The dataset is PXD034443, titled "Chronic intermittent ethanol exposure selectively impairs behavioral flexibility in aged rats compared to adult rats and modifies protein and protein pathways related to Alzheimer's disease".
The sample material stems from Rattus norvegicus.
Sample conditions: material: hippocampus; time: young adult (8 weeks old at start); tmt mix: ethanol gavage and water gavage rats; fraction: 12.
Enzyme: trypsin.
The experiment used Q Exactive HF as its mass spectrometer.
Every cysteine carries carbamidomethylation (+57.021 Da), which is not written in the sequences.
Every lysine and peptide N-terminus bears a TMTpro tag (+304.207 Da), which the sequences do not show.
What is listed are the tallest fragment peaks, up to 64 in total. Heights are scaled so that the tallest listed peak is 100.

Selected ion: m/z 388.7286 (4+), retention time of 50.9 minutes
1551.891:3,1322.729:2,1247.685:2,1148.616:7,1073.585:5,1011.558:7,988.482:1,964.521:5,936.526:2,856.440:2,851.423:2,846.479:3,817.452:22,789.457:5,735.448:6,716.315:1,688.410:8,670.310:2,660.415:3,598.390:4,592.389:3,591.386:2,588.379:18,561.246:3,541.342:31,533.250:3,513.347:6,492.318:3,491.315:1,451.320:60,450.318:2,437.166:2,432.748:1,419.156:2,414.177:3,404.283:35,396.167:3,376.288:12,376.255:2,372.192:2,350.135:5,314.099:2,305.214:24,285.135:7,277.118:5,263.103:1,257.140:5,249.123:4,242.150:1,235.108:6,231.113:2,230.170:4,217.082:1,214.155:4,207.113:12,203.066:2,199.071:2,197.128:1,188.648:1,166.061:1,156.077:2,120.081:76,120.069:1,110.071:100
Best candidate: VHFEFHK [99%]
Modified residues: only the fixed ones
Molecular formula: C62[13C]14H112N14[15N]4O16
Calculated mass: 1550.8855 Da
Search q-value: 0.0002
Observed mass: 1550.885 Da
Labelled peaks: imm(H) = 110.07, imm(F) = 120.08, internal FE-CO = 249.12, internal HF-CO = 257.14, internal FE = 277.12, internal HF = 285.14, whole tag = 305.21, a1 = 376.29, internal HFE-H2O = 396.17, b1 = 404.28, internal HFE = 414.18, y4^2 = 432.75, y1 = 451.32, a2 = 513.35, b2 = 541.34, internal HFEF = 561.25, y2 = 588.38, a3 = 660.42, b3 = 688.41, y3 = 735.45, a4 = 789.46, b4 = 817.45, y4-H2O = 846.48, a5 = 936.53, b5 = 964.52, y5 = 1011.56, y6 = 1148.62, parent = 1551.89